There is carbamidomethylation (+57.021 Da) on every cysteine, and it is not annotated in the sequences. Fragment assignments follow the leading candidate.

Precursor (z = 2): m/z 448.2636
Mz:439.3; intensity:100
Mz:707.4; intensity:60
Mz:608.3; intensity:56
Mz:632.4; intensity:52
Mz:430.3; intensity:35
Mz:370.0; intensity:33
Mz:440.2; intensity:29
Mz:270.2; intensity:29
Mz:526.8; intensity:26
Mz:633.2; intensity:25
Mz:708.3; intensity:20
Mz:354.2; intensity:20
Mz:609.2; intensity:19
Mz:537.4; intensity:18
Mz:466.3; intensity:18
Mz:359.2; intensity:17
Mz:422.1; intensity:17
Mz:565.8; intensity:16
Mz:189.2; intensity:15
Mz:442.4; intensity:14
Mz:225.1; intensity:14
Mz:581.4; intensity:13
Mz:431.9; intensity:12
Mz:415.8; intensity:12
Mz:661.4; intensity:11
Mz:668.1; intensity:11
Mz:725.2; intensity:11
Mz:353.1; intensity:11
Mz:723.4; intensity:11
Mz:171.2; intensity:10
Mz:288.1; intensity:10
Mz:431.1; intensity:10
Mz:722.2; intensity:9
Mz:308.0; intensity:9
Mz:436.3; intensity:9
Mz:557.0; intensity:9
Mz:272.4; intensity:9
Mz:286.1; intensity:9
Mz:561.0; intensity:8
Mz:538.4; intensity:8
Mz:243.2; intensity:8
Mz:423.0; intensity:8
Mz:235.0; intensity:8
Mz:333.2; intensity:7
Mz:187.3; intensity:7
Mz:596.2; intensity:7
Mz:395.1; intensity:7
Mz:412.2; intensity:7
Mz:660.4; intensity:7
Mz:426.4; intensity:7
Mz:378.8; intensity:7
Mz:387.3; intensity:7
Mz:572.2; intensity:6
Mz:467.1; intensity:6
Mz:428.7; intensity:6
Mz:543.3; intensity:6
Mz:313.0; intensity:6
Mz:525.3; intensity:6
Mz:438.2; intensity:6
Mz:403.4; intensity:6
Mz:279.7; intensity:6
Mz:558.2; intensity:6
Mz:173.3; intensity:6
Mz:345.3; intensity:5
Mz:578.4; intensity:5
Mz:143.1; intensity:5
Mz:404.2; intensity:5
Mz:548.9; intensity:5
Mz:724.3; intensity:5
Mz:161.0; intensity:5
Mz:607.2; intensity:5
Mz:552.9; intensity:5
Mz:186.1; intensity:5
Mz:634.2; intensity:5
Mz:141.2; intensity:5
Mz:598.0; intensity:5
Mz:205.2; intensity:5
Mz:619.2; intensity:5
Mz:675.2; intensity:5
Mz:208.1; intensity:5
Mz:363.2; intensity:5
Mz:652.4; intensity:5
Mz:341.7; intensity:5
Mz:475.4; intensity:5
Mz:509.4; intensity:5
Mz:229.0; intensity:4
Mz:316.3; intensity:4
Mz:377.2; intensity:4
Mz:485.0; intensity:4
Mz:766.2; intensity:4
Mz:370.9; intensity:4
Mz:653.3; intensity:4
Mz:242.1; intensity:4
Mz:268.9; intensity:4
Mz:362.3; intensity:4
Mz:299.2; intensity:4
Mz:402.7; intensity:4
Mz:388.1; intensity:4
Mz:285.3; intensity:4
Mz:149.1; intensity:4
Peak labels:
mz,ion
171.2,b_2-H2O
189.2,b_2
270.2,b_3-H2O
288.1,b_3
353.1,y_3
354.2,y_7++
359.2,b_4
430.3,b_5
431.1,b_5 iso1
439.3,precursor-H2O++
466.3,y_4
467.1,y_4 iso1
525.3,b_6-H2O
537.4,y_5
538.4,y_5 iso1
543.3,b_6
608.3,y_6
609.2,y_6 iso1
707.4,y_7
708.3,y_7 iso1
Ranked matches:
  STVAALEAK(+6)	98%
Chemical formula: C32[13C]6H68N10O14
Theoretical neutral mass: 894.5118 Da
Error: +1.0 ppm
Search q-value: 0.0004
Taxon: Mus musculus
Order not fixed by the main ion series: S1-T2, E7-K9

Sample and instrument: Sample from Mus musculus. Sample conditions: treatment: pulsed SILAC heavy lysine diet. The protease here was trypsin. Fragmentation = CID. Expect fragment mass errors of up to 0.5 m/z.